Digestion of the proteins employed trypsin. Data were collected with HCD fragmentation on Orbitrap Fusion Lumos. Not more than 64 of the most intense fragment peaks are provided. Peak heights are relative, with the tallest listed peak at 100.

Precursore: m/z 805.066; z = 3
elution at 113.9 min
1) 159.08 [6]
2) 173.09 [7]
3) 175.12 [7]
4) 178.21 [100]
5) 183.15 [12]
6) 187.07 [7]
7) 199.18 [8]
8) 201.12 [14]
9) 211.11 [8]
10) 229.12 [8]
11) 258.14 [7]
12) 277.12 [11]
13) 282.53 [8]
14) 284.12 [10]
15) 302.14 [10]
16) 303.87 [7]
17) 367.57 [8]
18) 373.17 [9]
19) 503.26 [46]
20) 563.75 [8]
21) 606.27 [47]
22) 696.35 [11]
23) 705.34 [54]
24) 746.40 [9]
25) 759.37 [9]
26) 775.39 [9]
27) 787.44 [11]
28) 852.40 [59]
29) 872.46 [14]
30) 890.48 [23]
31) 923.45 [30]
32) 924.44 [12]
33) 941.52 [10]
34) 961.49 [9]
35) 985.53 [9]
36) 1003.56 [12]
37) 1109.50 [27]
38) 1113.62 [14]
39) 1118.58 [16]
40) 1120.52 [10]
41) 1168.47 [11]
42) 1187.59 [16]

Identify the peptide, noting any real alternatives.
1) EVGSPHGIILDSVDAAFVCPGSSR - 99%

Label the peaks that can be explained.
159.08 (int(DA-CO)), 175.12 (y1), 187.07 (int(DA)), 201.12 (a2), 211.11 (b2-H2O), 229.12 (b2), 258.14 (a3), 284.12 (int(DSV-H2O)), 302.14 (int(DSV)), 373.17 (b4), 503.26 (y5), 606.27 (y6), 705.34 (y7), 759.37 (b8-H2O), 852.40 (y8), 872.46 (b9-H2O), 890.48 (b9), 923.45 (y9), 1003.56 (b10), 1109.50 (y11), 1118.58 (b11)

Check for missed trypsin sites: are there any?
No.

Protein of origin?
Hemopexin (EGK_06541, G7NE15), residues 348 to 371; number of other genes with the same peptide: 1.

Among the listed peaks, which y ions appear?
y1, y5, y6, y7, y8, y9 and y11.